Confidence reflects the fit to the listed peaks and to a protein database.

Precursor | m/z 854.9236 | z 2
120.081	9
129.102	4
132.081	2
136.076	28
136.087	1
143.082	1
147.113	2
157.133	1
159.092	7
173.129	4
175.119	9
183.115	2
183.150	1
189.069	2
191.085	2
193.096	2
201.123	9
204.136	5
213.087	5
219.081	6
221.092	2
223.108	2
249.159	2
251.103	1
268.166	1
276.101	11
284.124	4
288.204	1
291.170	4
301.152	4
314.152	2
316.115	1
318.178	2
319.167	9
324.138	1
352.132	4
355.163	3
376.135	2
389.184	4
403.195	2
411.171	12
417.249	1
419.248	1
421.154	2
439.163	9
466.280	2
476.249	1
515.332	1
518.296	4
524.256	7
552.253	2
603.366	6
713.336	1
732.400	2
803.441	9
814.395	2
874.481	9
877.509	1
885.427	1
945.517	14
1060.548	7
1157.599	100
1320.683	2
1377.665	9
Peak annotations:
y(1): 175.119
y(2): 288.204
y(3): 419.248
y(5): 603.366
y(6): 732.400
y(7): 803.441
y(8): 874.481
y(9): 945.517
y(10): 1060.548
y(11): 1157.599
y(12): 1320.683
y(13): 1377.665
b(2): 201.123
b(4): 389.184
b(5): 552.253
b(2)-H2O: 183.115
b(3)-H2O: 314.152
a(2): 173.129
a(5): 524.256
int AA: 143.082
int MG: 189.069
int SM-CO: 191.085
int GY-CO: 193.096
int PD: 213.087
int SM: 219.081
int GY: 221.092
int SMG: 276.101
int PDA: 284.124
int MGY: 352.132
int PDAA: 355.163
int SMGY: 439.163
Y immonium: 136.076
Proposed sequence: ISMGYPDAAAEALMLR
Confidence: confident
Modified residues: none; Elemental formula: C74H121N19O23S2; Theoretical neutral mass: 1707.8324 Da; Error: +0.1 ppm; Matched intensity: 74%; Bonds covered: 13 of 15

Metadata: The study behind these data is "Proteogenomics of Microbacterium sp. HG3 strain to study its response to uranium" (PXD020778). The sample analysed here came from Microbacterium sp. The sample: strain: HG3. Protein digestion was performed with trypsin. Measurements were performed with Q Exactive HF as the instrument.